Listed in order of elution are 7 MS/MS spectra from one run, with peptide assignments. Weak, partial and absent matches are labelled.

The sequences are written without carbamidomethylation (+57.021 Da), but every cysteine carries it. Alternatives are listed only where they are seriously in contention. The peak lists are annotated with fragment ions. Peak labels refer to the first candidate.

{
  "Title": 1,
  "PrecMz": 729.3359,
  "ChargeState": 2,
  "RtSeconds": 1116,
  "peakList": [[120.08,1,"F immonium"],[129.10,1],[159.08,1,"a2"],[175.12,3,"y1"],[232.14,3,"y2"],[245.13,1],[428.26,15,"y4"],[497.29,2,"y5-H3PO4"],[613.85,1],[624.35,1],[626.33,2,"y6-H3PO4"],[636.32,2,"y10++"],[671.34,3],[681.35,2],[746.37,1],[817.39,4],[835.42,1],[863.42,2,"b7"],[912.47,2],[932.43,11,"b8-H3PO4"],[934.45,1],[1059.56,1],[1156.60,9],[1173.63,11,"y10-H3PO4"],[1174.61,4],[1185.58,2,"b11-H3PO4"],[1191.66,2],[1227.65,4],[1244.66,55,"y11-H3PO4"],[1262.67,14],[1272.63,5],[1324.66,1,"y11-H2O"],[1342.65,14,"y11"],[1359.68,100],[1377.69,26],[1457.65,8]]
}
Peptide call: DAPFFRES(+79.97)PVGR
P(correct): 0.99

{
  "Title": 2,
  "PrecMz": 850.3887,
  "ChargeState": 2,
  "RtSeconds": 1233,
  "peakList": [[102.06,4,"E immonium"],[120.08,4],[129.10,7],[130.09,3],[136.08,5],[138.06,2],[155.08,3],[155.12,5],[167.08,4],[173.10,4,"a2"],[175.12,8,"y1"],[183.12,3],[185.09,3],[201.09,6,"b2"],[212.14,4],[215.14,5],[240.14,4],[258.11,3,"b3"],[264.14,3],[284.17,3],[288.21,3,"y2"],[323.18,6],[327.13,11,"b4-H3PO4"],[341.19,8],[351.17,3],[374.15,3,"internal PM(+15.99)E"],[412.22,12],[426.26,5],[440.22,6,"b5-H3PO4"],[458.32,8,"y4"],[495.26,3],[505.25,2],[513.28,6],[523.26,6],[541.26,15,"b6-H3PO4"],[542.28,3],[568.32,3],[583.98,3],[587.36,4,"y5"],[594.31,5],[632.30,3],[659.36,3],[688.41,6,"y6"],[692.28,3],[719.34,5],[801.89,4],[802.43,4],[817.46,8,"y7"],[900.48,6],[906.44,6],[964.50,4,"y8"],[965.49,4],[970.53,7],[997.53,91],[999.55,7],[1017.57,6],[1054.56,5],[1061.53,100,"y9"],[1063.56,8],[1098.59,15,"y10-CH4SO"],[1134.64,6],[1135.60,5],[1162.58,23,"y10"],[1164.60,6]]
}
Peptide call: AEGS(+79.97)ITPM(+15.99)ETEGLLR
P(correct): 0.98

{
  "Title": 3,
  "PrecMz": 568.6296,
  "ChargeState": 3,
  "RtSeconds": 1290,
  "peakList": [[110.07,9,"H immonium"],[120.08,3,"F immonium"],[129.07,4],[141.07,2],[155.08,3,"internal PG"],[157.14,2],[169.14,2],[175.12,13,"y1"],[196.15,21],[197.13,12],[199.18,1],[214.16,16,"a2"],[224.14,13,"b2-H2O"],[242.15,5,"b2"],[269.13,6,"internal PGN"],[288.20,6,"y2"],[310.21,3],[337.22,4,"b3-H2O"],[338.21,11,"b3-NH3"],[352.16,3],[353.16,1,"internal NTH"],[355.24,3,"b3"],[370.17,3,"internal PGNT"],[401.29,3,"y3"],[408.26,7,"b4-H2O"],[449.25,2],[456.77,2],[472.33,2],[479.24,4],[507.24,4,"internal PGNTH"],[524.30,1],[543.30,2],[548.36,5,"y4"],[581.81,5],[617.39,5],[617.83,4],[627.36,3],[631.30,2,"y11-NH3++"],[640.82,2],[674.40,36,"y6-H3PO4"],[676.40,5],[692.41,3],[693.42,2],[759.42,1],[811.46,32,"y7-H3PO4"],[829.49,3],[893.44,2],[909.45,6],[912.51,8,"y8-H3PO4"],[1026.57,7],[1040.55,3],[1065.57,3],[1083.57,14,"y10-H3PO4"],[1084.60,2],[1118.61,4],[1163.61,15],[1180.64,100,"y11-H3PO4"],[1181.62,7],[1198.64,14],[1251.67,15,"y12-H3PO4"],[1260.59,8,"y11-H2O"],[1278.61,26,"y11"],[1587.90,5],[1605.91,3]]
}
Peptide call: QLLAPGNTHGS(+79.97)FLIR
P(correct): 0.98

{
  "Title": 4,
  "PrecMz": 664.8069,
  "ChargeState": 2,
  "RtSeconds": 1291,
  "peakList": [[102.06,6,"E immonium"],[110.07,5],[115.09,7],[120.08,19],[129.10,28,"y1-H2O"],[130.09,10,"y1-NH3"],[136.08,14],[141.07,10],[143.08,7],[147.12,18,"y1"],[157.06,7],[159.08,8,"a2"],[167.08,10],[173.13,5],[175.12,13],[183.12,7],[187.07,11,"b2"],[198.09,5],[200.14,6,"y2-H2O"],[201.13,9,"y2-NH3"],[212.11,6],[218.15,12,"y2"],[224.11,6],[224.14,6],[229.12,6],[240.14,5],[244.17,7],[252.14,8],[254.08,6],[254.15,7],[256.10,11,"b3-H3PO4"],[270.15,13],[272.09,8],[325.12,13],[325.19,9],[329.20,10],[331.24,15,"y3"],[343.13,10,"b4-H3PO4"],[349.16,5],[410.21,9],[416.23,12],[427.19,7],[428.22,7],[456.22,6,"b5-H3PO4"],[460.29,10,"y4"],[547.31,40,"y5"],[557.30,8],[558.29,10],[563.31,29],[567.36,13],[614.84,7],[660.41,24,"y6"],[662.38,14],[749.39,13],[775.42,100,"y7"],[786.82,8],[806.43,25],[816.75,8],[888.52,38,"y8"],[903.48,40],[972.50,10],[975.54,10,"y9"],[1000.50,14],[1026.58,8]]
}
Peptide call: ADS(+79.97)SLDLSELAK
P(correct): 0.85
Also possible: ADSS(+79.97)LDLSELAK (confidence 0.05)
The peaks do not settle the modification site.

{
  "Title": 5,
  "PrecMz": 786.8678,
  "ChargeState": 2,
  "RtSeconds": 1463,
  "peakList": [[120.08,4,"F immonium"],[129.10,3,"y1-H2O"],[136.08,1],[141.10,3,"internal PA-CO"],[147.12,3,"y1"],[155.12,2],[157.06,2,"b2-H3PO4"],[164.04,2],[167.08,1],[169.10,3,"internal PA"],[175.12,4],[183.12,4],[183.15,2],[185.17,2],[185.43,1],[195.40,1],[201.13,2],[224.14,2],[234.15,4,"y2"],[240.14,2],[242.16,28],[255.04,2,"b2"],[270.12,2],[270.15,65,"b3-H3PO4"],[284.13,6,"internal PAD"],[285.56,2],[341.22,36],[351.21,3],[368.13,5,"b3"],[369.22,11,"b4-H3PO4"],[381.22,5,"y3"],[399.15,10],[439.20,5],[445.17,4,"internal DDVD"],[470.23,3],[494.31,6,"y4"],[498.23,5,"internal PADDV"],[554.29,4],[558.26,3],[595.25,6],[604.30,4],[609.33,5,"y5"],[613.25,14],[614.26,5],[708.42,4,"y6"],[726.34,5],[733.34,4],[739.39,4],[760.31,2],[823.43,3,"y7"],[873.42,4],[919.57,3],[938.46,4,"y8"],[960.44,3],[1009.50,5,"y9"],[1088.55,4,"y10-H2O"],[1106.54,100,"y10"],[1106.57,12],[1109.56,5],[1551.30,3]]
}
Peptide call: SS(+79.97)LVPADDVDIFSK
P(correct): 0.70
Also possible: S(+79.97)SLVPADDVDIFSK (confidence 0.30)
The peaks do not settle the modification site.

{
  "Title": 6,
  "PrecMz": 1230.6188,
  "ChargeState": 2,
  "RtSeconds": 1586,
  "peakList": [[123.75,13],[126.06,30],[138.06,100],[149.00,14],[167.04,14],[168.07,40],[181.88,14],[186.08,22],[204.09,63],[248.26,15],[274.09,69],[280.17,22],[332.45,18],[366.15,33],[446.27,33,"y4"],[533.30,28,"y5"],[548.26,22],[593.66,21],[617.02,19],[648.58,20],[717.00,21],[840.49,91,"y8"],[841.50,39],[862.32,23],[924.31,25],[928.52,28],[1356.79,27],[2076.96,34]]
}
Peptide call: TPSPLALEDTVELSS(+79.97)PPLSPTTK
P(correct): 0.45
Also possible: TPSPLALEDTVELS(+79.97)SPPLSPTTK (confidence 0.10)
The peaks do not settle the modification site.

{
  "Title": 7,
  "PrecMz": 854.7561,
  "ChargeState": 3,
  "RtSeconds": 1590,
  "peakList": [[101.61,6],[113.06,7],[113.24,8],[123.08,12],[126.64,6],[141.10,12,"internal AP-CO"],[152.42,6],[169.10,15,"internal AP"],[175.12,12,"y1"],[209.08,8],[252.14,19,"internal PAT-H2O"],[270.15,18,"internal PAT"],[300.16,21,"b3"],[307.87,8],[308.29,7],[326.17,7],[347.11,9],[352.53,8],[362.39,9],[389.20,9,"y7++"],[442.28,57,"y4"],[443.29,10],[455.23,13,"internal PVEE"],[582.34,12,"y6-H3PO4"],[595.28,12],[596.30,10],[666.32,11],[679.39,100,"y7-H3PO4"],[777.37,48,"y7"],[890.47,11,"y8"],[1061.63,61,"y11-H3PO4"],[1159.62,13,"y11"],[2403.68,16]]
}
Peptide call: ADIICFPVEEASAPATLPAS(+79.97)PAVR
P(correct): 0.90

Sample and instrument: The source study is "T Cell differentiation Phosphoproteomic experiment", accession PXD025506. This sample is of Mus musculus origin. The study asks how T cell receptor, TGF-beta receptor and IL-6 receptor signals combine to shape early kinase signalling during regulatory T cell versus Th17 induction. D10.G4.1 mouse CD4+ T cells were left unactivated or stimulated for 10 min with combinations of CD3/CD28 beads, TGF-beta1 and IL-6 (four biological replicates), and phosphopeptides were quantified label-free. Experimental condition: strain: D10.G4.1 T cell line; material: CD4+ T cells; time: 10 min; medium: RPMI 1640 with 10% fetal bovine serum and IL-2; extract: Fe-NTA phosphopeptide enrichment of tryptic digest. The protein sample was treated with trypsin for digestion. Spectrometer: Q Exactive HF.